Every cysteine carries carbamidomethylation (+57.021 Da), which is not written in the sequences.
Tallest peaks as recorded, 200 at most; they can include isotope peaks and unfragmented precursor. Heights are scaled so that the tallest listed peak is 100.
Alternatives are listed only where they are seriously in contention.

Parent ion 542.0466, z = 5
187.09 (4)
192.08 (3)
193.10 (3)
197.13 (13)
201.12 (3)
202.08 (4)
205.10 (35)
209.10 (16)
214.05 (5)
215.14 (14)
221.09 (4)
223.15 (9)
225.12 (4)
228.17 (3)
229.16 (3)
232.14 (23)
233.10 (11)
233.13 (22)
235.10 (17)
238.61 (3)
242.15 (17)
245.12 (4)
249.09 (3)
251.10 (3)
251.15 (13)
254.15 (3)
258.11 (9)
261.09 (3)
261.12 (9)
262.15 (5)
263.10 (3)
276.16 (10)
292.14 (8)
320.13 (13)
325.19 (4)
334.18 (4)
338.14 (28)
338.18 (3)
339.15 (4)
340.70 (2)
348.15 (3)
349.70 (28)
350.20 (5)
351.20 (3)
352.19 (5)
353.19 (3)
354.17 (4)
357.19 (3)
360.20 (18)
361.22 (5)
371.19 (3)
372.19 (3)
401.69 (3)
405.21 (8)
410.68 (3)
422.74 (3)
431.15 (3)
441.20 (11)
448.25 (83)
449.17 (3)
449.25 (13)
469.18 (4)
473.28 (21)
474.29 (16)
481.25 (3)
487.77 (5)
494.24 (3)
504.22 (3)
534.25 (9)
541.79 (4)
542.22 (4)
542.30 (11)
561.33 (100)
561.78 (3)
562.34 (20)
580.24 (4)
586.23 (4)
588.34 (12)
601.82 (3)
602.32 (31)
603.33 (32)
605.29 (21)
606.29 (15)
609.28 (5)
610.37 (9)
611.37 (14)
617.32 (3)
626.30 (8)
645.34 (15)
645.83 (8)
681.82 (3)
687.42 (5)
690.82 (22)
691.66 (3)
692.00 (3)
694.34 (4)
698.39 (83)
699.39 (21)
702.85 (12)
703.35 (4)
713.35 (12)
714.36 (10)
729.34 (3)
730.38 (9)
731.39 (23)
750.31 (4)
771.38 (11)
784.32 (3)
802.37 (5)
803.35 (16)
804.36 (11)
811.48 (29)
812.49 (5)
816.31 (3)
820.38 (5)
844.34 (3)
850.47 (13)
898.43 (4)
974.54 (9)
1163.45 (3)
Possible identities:
1. TM(+15.99)EAHPYSTMHN(+0.98)SNNYLHLSVSR (confidence 0.70)
2. TM(+15.99)EAHPYSTMHNSNN(+0.98)YLHLSVSR (confidence 0.15)
3. TM(+15.99)EAHPYSTMHNSN(+0.98)NYLHLSVSR (confidence 0.10)
The fragments leave the site open.
Labelled peaks for the first candidate:
m/z 262.15: y2+
m/z 361.22: y3+
m/z 448.25: y4+
m/z 561.33: y5+
m/z 698.39: y6+
m/z 349.70: y6++
m/z 811.48: y7+
m/z 974.54: y8+
m/z 487.77: y8++
m/z 601.82: y10++
m/z 645.34: y11++
m/z 702.85: y12++
m/z 771.38: y13++
m/z 249.09: b2+
m/z 449.17: b4+
m/z 586.23: b5+
m/z 245.12: y2-NH3+
m/z 340.70: y6-H2O++
m/z 694.34: y12-NH3++
m/z 320.13: EAH-H2O internal
m/z 338.14: EAH internal
m/z 338.18: HLS internal
m/z 348.15: PYS internal
m/z 431.15: N(+0.98)SNN internal
m/z 339.15: EAH internal isotope
m/z 350.20: y6++ isotope
m/z 449.25: y4+ isotope
m/z 562.34: y5+ isotope
m/z 699.39: y6+ isotope
m/z 703.35: y12++ isotope
m/z 812.49: y7+ isotope

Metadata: Peptides were generated by digestion with trypsin. MS used: Q Exactive Plus.